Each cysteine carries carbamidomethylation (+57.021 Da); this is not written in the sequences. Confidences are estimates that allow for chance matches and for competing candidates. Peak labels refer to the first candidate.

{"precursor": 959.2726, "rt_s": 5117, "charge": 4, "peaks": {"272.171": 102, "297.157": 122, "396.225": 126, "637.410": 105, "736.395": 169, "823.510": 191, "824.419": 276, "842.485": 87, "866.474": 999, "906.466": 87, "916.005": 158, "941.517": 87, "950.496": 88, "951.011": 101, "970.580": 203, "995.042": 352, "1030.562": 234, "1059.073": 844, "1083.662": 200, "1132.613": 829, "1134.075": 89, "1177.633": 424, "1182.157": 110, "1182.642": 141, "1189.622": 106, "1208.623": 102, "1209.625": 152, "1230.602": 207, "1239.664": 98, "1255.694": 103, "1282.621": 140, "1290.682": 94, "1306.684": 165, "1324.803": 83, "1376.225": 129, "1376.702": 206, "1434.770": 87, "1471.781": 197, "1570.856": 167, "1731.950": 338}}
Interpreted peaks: 272.171 is y2, 297.157 is int(PAGA), 396.225 is int(PAGAV), 637.410 is b7, 736.395 is b15^2, 823.510 is b9, 824.419 is y7, 866.474 is y15^2, 916.005 is y16^2, 950.496 is b20-NH3^2, 951.011 is y17-NH3^2, 970.580 is b10, 995.042 is y18^2, 1030.562 is y19^2, 1059.073 is y20^2, 1083.662 is b11, 1132.613 is y21^2, 1177.633 is y10, 1182.157 is y22^2, 1239.664 is y23^2, 1255.694 is b13, 1306.684 is y11, 1376.225 is y26^2, 1434.770 is y12, 1471.781 is b15, 1570.856 is b16, 1731.950 is y15
Rank 1: KIPAGAVSVFLGDTDVFGAASVPSLKEPQKPEQPTPR
Estimated confidence: 99%
Calculated mass: 3833.0363 Da
Precursor mass error: +6.5 ppm
Cleavages seen: 18 of 36
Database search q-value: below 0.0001
Source protein: WASH complex subunit 2C (WASHC2C, Q9Y4E1)
Neutral mass: 3833.061 Da
Residues the ladder does not order: K1-V7, S8-V9, G12-D13, A20-S21, P23-L25, P28-K30, P31-T35, P36-R37

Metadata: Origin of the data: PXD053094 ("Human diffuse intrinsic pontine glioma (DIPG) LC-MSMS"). Taxonomy: Homo sapiens. Recorded for this sample: material: anti-Flag immunoprecipitate from whole-cell lysate; extract: Flag affinity pull-down, SDS-PAGE gel bands. The proteins had been digested by trypsin. Fragment spectra were generated by HCD and measured on Q Exactive HF.